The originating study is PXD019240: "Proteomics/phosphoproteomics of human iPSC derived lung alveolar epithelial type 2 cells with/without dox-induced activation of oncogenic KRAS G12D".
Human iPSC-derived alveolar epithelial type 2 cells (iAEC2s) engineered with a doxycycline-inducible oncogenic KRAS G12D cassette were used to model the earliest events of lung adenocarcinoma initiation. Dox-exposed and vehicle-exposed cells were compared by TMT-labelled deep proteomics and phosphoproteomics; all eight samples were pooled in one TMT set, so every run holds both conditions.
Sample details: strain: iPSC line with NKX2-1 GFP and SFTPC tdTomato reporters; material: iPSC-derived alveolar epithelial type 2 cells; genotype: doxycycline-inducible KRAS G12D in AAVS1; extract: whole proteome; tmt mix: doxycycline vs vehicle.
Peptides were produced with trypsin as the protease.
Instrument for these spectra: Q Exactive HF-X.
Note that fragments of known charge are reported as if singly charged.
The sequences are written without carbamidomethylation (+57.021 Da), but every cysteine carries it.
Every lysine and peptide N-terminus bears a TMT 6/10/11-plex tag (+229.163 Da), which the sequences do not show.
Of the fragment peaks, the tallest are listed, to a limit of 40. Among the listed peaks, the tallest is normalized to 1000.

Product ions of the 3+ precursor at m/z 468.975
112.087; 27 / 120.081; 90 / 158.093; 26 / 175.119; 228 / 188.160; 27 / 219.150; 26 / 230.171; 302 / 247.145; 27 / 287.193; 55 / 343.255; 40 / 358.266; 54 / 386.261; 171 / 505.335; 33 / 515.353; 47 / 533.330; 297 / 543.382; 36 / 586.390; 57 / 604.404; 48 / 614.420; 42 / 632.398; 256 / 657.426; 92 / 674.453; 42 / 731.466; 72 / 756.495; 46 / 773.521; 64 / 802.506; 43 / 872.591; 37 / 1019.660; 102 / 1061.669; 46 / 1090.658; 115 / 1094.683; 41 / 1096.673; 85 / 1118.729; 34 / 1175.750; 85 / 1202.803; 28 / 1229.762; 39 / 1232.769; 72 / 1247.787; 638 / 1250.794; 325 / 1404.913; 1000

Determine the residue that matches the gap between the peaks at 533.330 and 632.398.
Observed 99.068, residue mass 99.068, matched to valine (V).

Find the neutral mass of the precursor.
The m/z less the proton mass (1.00728), all multiplied by 3, is 1403.903 Da.

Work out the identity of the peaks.
y1 +R (175.119), y4 +AAK (674.453), y5 +V (773.521), y6 +V (872.591), y7 +F (1019.660), y8 +V (1118.729), b1 +G (287.193), b2 +V (386.261), b3 +F (533.330), b4 +V (632.398), b5 +V (731.466), b6 +A (802.506), y1-NH3 (158.093), y2-NH3 (515.353), y3-NH3 (586.390), y4-NH3 (657.426), y5-NH3 (756.495), a2 (358.266), a3 (505.335), a4 (604.404), precursor (1404.913), immonium R-NH3 (112.087), immonium F (120.081), whole tag (230.171)

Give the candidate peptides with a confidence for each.
GVFVVAAKR
Match probability: 0.99

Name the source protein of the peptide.
3-ketoacyl-CoA thiolase, mitochondrial (ACAA2, P42765), residues 6 to 14.

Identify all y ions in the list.
y1, y4, y5, y6, y7 and y8.

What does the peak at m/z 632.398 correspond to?
m/z 632.398 represents b4, namely the first 4 residues (GVFV), charge 1+.